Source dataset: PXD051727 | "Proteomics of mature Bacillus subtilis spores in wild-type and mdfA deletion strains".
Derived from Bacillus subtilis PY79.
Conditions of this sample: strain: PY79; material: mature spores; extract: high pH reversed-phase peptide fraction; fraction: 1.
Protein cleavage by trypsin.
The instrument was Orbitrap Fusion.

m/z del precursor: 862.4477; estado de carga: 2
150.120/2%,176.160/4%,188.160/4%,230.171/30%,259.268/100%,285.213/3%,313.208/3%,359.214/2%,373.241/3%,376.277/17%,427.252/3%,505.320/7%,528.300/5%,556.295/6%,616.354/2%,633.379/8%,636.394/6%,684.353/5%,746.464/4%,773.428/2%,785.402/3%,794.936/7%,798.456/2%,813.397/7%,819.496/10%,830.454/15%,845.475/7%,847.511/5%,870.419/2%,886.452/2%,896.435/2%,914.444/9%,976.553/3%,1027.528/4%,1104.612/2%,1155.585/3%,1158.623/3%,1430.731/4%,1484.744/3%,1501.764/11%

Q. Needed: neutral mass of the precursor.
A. 1722.881 Da. Working: subtract the proton mass 1.00728 from the m/z, then multiply by 2.

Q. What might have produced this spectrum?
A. (tmt)-M(ox)NEQETIQEK(tmt) - 0.99

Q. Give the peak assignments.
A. {"230.17": "intact tag", "376.28": "y1", "427.25": "b2-CH4SO", "505.32": "y2", "556.30": "b3-CH4SO", "616.35": "y3-NH3", "633.38": "y3", "684.35": "b4-CH4SO", "746.46": "y4", "813.40": "b5-CH4SO", "830.45": "p-CH4SO^2", "847.51": "y5", "914.44": "b6-CH4SO", "976.55": "y6", "1027.53": "b7-CH4SO", "1104.61": "y7", "1155.59": "b8-CH4SO"}